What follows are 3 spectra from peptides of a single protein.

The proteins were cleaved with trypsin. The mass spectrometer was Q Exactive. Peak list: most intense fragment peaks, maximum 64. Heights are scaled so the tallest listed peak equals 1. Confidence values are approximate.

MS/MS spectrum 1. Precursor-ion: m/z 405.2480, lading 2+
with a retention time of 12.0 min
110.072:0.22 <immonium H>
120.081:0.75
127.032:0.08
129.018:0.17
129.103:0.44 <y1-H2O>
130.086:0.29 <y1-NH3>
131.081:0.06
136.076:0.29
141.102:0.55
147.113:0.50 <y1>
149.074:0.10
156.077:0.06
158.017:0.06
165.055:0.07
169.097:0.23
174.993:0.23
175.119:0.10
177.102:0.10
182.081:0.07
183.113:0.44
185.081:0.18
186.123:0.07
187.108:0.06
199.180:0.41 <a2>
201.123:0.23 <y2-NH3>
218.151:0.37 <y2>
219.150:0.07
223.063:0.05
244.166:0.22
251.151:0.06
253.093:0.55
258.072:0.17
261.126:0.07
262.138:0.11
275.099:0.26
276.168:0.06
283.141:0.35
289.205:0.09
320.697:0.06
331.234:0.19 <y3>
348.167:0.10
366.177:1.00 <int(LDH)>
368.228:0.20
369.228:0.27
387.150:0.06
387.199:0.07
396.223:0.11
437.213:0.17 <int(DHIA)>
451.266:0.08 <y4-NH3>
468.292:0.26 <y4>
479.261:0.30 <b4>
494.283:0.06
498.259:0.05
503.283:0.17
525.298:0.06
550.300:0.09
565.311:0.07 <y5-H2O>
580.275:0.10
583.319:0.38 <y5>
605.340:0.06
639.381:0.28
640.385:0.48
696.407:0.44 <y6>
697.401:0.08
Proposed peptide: ILDHIAK
Conf.: secure, 99%

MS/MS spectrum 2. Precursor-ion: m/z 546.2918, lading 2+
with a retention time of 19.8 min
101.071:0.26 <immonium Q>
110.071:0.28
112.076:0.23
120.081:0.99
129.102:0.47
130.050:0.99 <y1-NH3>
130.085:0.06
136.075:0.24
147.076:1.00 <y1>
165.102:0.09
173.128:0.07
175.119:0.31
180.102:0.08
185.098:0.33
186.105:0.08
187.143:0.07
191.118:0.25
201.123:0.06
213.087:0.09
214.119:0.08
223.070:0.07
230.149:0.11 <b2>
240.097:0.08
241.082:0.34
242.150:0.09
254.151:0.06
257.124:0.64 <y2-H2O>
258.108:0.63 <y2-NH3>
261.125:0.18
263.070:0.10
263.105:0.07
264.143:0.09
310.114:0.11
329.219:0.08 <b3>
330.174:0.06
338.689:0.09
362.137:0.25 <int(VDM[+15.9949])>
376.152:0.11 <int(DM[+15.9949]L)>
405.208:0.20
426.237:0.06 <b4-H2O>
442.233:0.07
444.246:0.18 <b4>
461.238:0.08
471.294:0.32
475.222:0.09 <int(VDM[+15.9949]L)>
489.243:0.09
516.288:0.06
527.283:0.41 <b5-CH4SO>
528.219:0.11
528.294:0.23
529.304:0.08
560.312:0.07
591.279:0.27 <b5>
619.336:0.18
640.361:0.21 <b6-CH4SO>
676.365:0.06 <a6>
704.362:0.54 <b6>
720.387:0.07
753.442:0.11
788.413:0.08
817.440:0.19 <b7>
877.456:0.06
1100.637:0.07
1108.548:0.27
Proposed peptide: TKVDM[+15.9949]LLQQ
Conf.: secure, 99%

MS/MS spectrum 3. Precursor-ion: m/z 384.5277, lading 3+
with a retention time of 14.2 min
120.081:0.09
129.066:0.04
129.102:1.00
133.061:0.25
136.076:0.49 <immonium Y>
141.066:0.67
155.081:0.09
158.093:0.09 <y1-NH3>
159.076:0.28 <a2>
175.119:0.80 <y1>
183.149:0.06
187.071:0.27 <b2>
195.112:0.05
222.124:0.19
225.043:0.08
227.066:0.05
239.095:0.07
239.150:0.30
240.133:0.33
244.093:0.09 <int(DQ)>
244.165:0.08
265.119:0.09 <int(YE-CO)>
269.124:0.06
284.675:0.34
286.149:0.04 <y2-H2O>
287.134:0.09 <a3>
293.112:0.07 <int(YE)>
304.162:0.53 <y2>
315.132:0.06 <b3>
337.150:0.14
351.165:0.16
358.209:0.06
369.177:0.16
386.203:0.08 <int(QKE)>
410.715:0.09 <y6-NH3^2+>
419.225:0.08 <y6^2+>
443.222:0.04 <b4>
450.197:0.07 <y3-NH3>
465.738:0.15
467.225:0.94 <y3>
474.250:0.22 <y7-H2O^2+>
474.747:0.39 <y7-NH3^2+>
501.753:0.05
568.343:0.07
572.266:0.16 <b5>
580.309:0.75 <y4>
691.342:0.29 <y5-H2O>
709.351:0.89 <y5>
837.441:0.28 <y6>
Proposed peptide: ADQKELYER
Conf.: secure, 99%

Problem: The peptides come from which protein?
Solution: Probable mannosyl-oligosaccharide alpha-1,2-mannosidase 1B (mns1B, Q4WRZ5, Aspergillus fumigatus).

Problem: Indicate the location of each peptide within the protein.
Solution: ILDHIAK (94-100), TKVDMLLQQ (142-150), ADQKELYER (378-386).

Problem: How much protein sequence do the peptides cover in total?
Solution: 5% (25 of 493 residues).